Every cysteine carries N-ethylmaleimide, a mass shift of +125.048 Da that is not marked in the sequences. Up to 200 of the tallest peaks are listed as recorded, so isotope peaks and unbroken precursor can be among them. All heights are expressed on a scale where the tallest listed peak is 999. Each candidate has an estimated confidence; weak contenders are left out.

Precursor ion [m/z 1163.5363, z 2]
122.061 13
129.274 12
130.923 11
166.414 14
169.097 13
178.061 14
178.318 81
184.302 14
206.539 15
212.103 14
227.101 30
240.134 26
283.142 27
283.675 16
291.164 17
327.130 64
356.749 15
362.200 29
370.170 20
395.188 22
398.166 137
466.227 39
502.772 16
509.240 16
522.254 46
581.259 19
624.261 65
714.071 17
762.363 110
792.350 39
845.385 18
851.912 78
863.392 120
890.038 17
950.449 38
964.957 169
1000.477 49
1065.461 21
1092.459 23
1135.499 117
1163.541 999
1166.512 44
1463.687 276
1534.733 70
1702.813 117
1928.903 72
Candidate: DPNAPEPAAPSITDSTPSTDASGK [99%]
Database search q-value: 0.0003 | Order not fixed by the main ion series: D1-N3, P5-E6, P7-A8, P10-I12, P17-D20, S22-K24
Ions assigned: y3 291.16, y4 362.20, y8 762.36, y10 950.45, y11 1065.46, y12 1166.51, y16 1534.73, y18 1702.81, y18++ 851.91, y20 1928.90, y20++ 964.96, y21++ 1000.48, b3 327.13, b4 398.17, b6 624.26, b8 792.35, b9 863.39, b15 1463.69, b9-H2O 845.39, a4 370.17, precursor++ 1163.54, int(AP) 169.10, int(PN) 212.10, int(PE) 227.10, int(PAA) 240.13, int(PNA) 283.14, int(PEPAA) 466.23

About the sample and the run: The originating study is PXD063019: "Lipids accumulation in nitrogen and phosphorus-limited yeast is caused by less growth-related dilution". The study covers Yarrowia lipolytica and Rhodotorula toruloides. Sample conditions: strain: IFO0880; material: cells; method: label-free data-dependent acquisition, Orbitrap Fusion Lumos. Proteins were proteolysed with trypsin. MS/MS fragmentation: HCD.